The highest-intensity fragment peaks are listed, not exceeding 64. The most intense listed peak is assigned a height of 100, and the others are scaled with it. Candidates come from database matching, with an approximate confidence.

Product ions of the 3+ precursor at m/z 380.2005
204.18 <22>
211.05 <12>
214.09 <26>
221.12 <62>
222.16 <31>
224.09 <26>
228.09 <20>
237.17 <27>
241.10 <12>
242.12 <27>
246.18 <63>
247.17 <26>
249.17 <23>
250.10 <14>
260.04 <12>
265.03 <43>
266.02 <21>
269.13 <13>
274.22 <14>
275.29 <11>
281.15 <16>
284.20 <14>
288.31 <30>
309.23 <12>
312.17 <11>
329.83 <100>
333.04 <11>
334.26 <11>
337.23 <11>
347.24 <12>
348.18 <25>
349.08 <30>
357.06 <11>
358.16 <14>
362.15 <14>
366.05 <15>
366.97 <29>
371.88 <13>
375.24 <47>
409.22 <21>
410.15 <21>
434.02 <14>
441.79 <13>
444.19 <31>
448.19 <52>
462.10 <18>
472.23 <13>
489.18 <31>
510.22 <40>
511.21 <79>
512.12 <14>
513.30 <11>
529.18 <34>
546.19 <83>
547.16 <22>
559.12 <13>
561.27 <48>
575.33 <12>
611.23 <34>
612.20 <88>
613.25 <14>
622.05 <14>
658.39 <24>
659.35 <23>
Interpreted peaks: 221.12 -> b2, 288.31 -> y2, 375.24 -> y3, 489.18 -> y4, 546.19 -> y5, 547.16 -> y5 isotope
Assignment: GYGTTLGNSLR (99%)
PTMs: none | Bonds covered: 5 of 10 | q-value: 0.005 | Protein: DNA-directed RNA polymerase subunit alpha (rpoA, P20429) | Position in protein: 31-41 | Protein's organism: Bacillus subtilis | Observed mass: 1137.580 Da

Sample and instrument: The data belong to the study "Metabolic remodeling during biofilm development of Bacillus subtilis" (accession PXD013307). Taxonomy: Bacillus subtilis subsp. subtilis NCIB 3610 = ATCC 6051 = DSM 10. Experimental condition: strain: NCIB 3610; material: pellicle biofilm cells; time: 32 h. Proteolytic enzyme: trypsin. Fragmentation mode: HCD. Expect fragment mass errors of up to 0.5 m/z.